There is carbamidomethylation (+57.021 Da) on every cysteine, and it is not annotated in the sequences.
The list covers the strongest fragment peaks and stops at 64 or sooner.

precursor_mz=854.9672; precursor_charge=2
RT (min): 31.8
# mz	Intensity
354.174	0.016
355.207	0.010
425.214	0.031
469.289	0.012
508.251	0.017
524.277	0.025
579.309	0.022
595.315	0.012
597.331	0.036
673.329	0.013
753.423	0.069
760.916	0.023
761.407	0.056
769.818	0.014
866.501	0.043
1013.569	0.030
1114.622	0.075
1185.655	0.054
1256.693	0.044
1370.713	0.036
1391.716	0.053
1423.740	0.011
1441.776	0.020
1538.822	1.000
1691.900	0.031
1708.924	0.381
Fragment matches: 355.207 [y3 +AHK], 597.331 [y5 +EL], 753.423 [y7 +GV], 866.501 [y8 +L], 1013.569 [y9 +F], 1114.622 [y10 +T], 1185.655 [y11 +A], 1256.693 [y12 +A], 1441.776 [y14 +AN], 1538.822 [y15 +P], 524.277 [b6], 595.315 [b7 +A], 760.916 [y15-H2O++], 761.407 [y15-NH3++], 1708.924 [precursor], 354.174 [int. PANA], 425.214 [int. PANAA]
Proposed peptide: AVPANAATFLGVELAHK
Reliability: 0.99
Mods: none | Elemental formula: C78H125N21O22 | Calculated monoisotopic mass: 1707.9308 Da | Precursor error: -6.4 ppm | Bonds covered: 10 of 16 | Taxon: Periconia digitata | Residues the ladder does not order: A1-V2, A4-N5, G11-V12, E13-L14, A15-K17

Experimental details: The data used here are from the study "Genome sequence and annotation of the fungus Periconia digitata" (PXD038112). Source organism: Periconia digitata. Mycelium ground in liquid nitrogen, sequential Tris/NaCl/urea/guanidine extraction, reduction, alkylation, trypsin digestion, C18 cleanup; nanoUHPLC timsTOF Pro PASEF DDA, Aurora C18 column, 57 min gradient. The proteins were cleaved with trypsin. The experiment used timsTOF Pro as its mass spectrometer.